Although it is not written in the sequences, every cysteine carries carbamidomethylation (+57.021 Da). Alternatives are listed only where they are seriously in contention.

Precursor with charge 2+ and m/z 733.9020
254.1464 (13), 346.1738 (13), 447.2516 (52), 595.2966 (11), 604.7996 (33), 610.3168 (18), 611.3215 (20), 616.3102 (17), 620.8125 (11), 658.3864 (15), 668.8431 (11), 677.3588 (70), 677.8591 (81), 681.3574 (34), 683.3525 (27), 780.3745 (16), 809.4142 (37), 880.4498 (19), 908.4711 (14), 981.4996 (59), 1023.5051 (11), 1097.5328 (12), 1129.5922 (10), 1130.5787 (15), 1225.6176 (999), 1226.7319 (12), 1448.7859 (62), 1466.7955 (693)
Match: IKPFTAQAYKDGK
How sure: very high, 99%
Alternative assignments: nothing close
Modified residues: none
Molecular formula: C68H107N17O19
Calculated mass: 1465.7929 Da
Explained intensity: 90%
Cleavages seen: 8 of 12
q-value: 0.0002
Source protein: Alkyl hydroperoxide reductase C (CCNA_03012, A0A0H3CDP2)
Protein positions: 8-20
Observed mass: 1465.789 Da
Specificity: one end was not made by the enzyme
Stretches of unproven order: P3-F4, K10-K13
Ion assignments: 447.25 (y4+), 610.32 (y5+), 681.36 (y6+), 809.41 (y7+), 880.45 (y8+), 981.50 (y9+), 1225.62 (y11+), 677.36 (y12++), 658.39 (b6+), 604.80 (y11-NH3++), 668.84 (y12-NH3++), 1466.80 (p+), 346.17 (internal-PFT), 616.31 (internal-PFTAQA), 677.86 (y12++ isotope)

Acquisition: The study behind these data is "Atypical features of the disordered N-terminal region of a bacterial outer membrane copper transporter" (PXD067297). Organism: Caulobacter vibrioides NA1000. The sample: strain: NA1000; medium: PYE. Digestion protease: trypsin. The peptides were measured on timsTOF Pro.